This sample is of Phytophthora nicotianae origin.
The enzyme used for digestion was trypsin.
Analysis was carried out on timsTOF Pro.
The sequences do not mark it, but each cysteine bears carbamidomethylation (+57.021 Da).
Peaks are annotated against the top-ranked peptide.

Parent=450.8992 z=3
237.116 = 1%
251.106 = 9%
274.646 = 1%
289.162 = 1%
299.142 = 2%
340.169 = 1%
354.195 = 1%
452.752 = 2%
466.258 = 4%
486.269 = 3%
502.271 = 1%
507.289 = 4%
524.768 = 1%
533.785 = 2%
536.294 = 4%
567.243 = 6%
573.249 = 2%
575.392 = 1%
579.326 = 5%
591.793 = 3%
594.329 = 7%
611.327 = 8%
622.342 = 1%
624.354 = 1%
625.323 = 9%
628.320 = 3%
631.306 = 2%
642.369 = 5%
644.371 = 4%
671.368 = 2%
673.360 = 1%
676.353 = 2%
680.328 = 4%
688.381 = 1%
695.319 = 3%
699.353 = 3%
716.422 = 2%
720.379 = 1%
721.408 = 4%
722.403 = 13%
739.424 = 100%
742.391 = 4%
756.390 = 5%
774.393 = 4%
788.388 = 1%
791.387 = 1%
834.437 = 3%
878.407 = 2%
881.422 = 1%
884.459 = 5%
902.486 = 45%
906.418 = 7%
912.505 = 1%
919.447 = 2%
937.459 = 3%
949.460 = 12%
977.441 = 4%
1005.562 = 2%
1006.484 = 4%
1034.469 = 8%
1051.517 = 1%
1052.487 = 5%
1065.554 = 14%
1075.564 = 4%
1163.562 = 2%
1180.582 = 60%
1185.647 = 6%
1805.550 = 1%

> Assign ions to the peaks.
739.424 y7, 1180.582 y10, 902.486 y8, 1065.554 y9, 722.403 y7-NH3, 642.369 y6, 536.294 int. PRPNA, 486.269 y5, 1163.562 y10-NH3, 524.768 y9-NH3(2+)

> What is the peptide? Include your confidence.
GIDYYPRPNAGK
Probability: 0.99

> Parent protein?
Uncharacterized protein (AM587_10009344, W2NBK9), residues 46 to 57 (shared; other genes: 1).

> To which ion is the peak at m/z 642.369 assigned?
At m/z 642.369: y6, corresponding to the last 6 residues (RPNAGK), charge 1+.